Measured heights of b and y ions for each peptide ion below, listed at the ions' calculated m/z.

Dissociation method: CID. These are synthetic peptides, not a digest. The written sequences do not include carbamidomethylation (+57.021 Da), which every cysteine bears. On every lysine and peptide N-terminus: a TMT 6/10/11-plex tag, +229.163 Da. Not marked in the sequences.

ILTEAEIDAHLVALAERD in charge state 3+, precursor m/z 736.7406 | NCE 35
290.146|40 = y2;343.254|30 = b1;419.188|40 = y3;443.753|30 = y8^2+;456.338|50 = b2;490.226|140 = y4;512.283|130 = y9^2+;547.801|140 = y10^2+;
557.386|40 = b3;603.310|230 = y5;605.315|400 = y11^2+;661.857|869 = y12^2+;674.347|380 = y6;686.429|170 = b4;718.403|999 = b11^2+;726.378|40 = y13^2+;
757.466|110 = b5;761.897|40 = y14^2+;767.938|240 = b12^2+;773.415|669 = y7;803.456|310 = b13^2+;859.998|100 = b14^2+;876.942|20 = y16^2+;886.508|699 = b6;
895.517|60 = b15^2+;933.484|50 = y17^2+;960.038|90 = b16^2+;999.592|70 = b7;1023.558|120 = y9;1094.595|40 = y10;1114.619|220 = b8;1185.656|310 = b9;
1209.622|50 = y11;1322.715|10 = b10

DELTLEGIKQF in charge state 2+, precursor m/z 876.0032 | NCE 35
345.197|250 = b1;474.240|420 = b2;475.779|40 = y6^2+;587.324|290 = b3;651.403|430 = y3;688.371|330 = b4;729.434|999 = b9^2+;764.487|90 = y4;
793.464|929 = b10^2+;801.456|320 = b5;821.508|829 = y5;930.498|679 = b6;950.551|450 = y6;987.520|290 = b7;1063.635|320 = y7;1100.604|280 = b8;
1164.683|470 = y8;1277.767|270 = y9;1406.809|180 = y10;1457.862|30 = b9

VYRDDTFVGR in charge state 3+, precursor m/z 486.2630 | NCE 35
175.119|90 = y1;232.140|30 = y2;239.642|10 = y4^2+;324.705|30 = b3^2+;331.209|90 = y3;382.219|779 = b4^2+;439.732|999 = b5^2+;478.277|120 = y4;
490.256|20 = b6^2+;563.790|150 = b7^2+;564.775|30 = y9^2+;579.325|420 = y5;613.324|120 = b8^2+;641.835|120 = b9^2+;694.352|270 = y6;809.379|20 = y7;
1126.573|20 = b7

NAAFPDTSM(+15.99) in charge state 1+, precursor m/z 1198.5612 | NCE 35
344.213|40 = b1;415.250|150 = b2;486.287|340 = b3;566.213|90 = y5;633.356|999 = b4;713.281|70 = y6;730.409|20 = b5;784.318|10 = y7;
845.435|819 = b6;855.355|20 = y8;946.483|190 = b7;1033.515|340 = b8

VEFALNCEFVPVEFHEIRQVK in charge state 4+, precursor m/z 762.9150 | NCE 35
376.276|10 = y1;436.798|30 = y5^2+;537.645|150 = y11^3+;569.848|10 = y7^2+;570.668|40 = y12^3+;605.350|20 = b3;643.383|30 = y8^2+;662.705|10 = y14^3+;
676.387|80 = b4;707.904|40 = y9^2+;716.049|20 = y15^3+;754.063|10 = y16^3+;789.471|90 = b5;791.758|20 = y17^3+;805.964|999 = y11^2+;855.499|140 = y12^2+;
903.514|70 = b6;929.033|160 = y13^2+;993.554|60 = y14^2+;1063.544|10 = b7;1073.569|20 = y15^2+;1192.587|40 = b8;1339.655|20 = b9;1438.724|20 = b10

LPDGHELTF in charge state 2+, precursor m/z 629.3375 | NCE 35
267.134|40 = y2;343.254|50 = b1;375.211|170 = b5^2+;380.218|10 = y3;440.307|999 = b2;496.274|919 = b7^2+;509.261|10 = y4;546.798|679 = b8^2+;
555.334|350 = b3;612.355|70 = b4;703.341|80 = y6;749.414|120 = b5;878.457|110 = b6;915.421|50 = y8;991.541|50 = b7

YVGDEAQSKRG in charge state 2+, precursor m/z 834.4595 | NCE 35
393.234|253 = b1;438.267|60 = y6^2+;492.302|149 = b2;502.788|403 = y7^2+;549.323|75 = b3;560.301|60 = y8^2+;588.812|134 = y9^2+;589.398|89 = y3;
638.346|89 = y10^2+;664.350|999 = b4;676.430|89 = y4;718.893|194 = b9^2+;793.393|224 = b5;796.943|283 = b10^2+;804.489|239 = y5;864.430|60 = b6;
875.526|253 = y6;992.489|60 = b7;1004.569|775 = y7;1079.521|15 = b8;1119.596|45 = y8;1176.617|253 = y9;1275.685|224 = y10

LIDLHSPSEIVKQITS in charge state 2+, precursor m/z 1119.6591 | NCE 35
343.254|85 = b1;456.338|106 = b2;571.365|978 = b3;684.449|319 = b4;709.409|64 = y11^2+;717.414|42 = b11^2+;777.938|42 = y12^2+;805.498|170 = y5;
821.508|425 = b5;834.480|42 = y13^2+;891.994|85 = y14^2+;896.043|404 = b12^2+;904.567|213 = y6;908.540|489 = b6;948.536|149 = y15^2+;960.072|446 = b13^2+;
1005.593|85 = b7;1016.614|999 = b14^2+;1067.138|914 = b15^2+;1092.625|617 = b8;1146.693|64 = y8;1221.668|106 = b9;1233.725|64 = y9;1330.778|659 = y10;
1334.752|85 = b10;1417.810|425 = y11;1433.820|106 = b11;1554.869|298 = y12;1667.953|298 = y13;1782.980|85 = y14;1896.064|42 = y15

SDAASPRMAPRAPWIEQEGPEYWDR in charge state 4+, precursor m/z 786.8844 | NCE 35
317.202|20 = b1;432.229|290 = b2;433.196|80 = y6^2+;457.748|130 = b7^2+;461.706|10 = y7^2+;476.225|30 = y3;480.924|20 = b12^3+;503.266|30 = b3;
523.269|10 = b8^2+;558.787|30 = b9^2+;574.303|50 = b4;575.302|40 = b14^3+;607.313|20 = b10^2+;612.996|40 = b15^3+;639.289|220 = y4;644.639|20 = y15^3+;
654.778|10 = y10^2+;656.010|290 = b16^3+;661.335|70 = b5;676.990|60 = y16^3+;685.364|20 = b11^2+;698.697|130 = b17^3+;711.320|10 = y11^2+;720.883|30 = b12^2+;
741.711|350 = b18^3+;744.349|20 = y18^3+;758.388|20 = b6;760.718|240 = b19^3+;768.331|40 = y5;769.409|20 = b13^2+;793.069|40 = b20^3+;828.734|110 = y20^3+;
836.083|599 = b21^3+;852.886|10 = y13^2+;857.745|30 = y21^3+;862.449|20 = b14^2+;865.384|120 = y6;881.424|100 = y22^3+;888.405|20 = y14^2+;890.438|130 = b22^3+;
905.103|999 = y23^3+;922.405|290 = y7;943.445|80 = y24^3+;952.464|90 = b23^3+;966.455|30 = y15^2+;983.512|50 = b16^2+;990.806|929 = b24^3+;1014.982|20 = y16^2+;
1047.541|10 = b17^2+;1050.500|50 = y17^2+;1051.448|90 = y8;1112.062|20 = b18^2+;1116.567|80 = b9;1140.573|10 = b19^2+;1179.506|90 = y9;1253.621|30 = b21^2+;
1308.549|50 = y10;1335.153|30 = b22^2+;1421.633|20 = y11;1704.765|30 = y13